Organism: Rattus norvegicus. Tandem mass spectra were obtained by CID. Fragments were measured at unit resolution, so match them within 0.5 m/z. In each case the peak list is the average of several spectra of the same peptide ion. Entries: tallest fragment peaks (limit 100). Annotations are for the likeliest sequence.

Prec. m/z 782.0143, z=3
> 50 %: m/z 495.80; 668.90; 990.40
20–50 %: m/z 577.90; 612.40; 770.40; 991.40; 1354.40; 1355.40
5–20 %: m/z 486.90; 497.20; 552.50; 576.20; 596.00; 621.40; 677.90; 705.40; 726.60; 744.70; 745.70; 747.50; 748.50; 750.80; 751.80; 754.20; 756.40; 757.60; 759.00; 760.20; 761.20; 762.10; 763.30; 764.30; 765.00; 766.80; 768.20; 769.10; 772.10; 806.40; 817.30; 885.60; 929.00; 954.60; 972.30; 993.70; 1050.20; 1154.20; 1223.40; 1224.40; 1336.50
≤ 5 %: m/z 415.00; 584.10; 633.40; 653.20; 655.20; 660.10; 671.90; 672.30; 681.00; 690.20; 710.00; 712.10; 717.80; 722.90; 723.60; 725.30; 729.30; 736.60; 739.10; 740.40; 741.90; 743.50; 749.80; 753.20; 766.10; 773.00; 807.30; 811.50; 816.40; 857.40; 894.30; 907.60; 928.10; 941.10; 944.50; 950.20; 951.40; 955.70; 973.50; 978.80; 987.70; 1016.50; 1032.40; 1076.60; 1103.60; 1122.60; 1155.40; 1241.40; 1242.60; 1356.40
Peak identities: 576.20 y5+ | 705.40 y6+ +E | 806.40 y7+ +T | 990.40 y9+ +PS | 495.80 y9++ | 1103.60 y10+ +L | 552.50 y10++ | 596.00 y11++ +S | 577.90 b12++ | 1241.40 b13+ +S | 621.40 b13++ | 1354.40 b14+ +L | 677.90 b14++ | 726.60 b15++ +P | 972.30 y9-H2O+ | 1223.40 b13-H2O+ | 612.40 b13-H2O++ | 668.90 b14-H2O++ | 991.40 y9+ isotope | 1224.40 b13-H2O+ isotope | 1242.60 b13+ isotope | 1355.40 b14+ isotope
Suggested sequence: Q(-17.03)ASSSSAESHQASLPSTESDQAR
Confidence: 0.99
PTMs: cyclisation to pyroglutamate on Q1
Formula: C92H146N30O42
Calculated mass: 2343.0211 Da
Explained intensity: 55%
Bonds covered: 7 of 22